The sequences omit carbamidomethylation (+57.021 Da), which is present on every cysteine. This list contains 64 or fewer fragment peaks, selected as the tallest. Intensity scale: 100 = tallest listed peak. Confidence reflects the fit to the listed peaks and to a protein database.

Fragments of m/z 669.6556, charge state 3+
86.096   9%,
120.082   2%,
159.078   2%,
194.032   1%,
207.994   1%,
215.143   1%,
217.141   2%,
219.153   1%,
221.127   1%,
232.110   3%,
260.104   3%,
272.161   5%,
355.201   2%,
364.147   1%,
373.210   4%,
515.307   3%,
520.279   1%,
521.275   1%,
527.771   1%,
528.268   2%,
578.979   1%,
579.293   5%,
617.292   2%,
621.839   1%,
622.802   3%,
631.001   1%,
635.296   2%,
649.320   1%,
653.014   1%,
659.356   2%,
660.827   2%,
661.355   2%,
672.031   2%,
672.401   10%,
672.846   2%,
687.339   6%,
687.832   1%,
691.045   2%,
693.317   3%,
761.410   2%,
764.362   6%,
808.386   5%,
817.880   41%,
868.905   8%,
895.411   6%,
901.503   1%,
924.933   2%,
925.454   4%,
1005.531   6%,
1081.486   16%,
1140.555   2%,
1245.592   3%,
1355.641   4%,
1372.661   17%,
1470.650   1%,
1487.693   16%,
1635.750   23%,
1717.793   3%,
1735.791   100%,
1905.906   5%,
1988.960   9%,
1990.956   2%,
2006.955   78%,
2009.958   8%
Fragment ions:
m/z 515.307: y4
m/z 579.293: y10²⁺
m/z 622.802: y11²⁺ +S
m/z 1372.661: y12 +Q
m/z 1487.693: y13 +D
m/z 817.880: y14²⁺ +F
m/z 924.933: y16²⁺ +LT
m/z 1905.906: y17 +G
m/z 159.078: b2 +TG
m/z 272.161: b3 +L
m/z 373.210: b4 +T
m/z 520.279: b5 +F
m/z 635.296: b6 +D
m/z 1735.791: b16
m/z 1140.555: y10-NH3
m/z 1355.641: y12-NH3
m/z 1470.650: y13-NH3
m/z 355.201: b4-H2O
m/z 617.292: b6-H2O
m/z 1717.793: b16-H2O
m/z 2006.955: p
m/z 86.096: imm. L/I
m/z 120.082: imm. F
Top candidate: TGLTFDQSPTNNTDRSPR
Match confidence: 99%
Other contenders: none found
Elemental formula: C82H131N27O32
Theoretical neutral mass: 2005.9453 Da
Error: -0.2 ppm
Share of listed intensity explained: 67%
Order taken from the database: P9-D14, R15-S16, P17-R18

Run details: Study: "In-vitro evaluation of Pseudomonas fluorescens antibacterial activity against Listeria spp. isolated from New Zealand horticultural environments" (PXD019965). The sample comes from Pseudomonas fluorescens. Sample conditions: material: cells; medium: BHI broth; time: 24 h growth; extract: whole-cell lysate, tryptic digest. Digestion of the proteins employed trypsin. Source instrument: TripleTOF 6600.